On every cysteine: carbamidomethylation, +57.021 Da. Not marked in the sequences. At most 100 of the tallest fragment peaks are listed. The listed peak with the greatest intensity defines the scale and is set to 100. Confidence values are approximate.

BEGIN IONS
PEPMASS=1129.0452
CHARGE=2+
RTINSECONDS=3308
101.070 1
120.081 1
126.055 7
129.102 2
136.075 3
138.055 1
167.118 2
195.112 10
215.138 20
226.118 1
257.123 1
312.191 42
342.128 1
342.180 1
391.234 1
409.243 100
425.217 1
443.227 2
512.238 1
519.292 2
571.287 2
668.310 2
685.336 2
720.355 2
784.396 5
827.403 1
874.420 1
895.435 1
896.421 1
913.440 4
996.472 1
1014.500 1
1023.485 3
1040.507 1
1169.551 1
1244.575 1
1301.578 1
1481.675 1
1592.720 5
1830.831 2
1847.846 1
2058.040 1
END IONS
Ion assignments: 409.243 [y4], 312.191 [y3], 215.138 [y2], 195.112 [internal PP], 1023.485 [b9-NH3], 136.075 [imm. Y], 571.287 [internal PPFTQ], 167.118 [internal PP-CO], 1830.831 [b16-H2O], 443.227 [internal PPFT], 1040.507 [b9], 342.180 [internal PPF], 257.123 [b2], 120.081 [imm. F], 226.118 [internal QP], 827.403 [b7], 101.070 [a1], 1169.551 [b10], 391.234 [y4-H2O]
Leading candidate: QQPPFTQNVETTEGYQPPPV (good)
Mods: none
Theoretical neutral mass: 2256.0699 Da
Explained intensity: 81%
Backbone bonds with an ion: 7 of 19
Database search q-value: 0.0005
Species: Mus musculus
Precursor neutral mass: 2256.076 Da
Residues the ladder does not order: P3-Q7, N8-V9, T11-Q16, P19-V20

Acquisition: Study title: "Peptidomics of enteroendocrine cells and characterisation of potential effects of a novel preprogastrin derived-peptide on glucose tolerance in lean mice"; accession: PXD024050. Sample from Mus musculus. The workflow contained no protease digestion step. The data come from Q Exactive.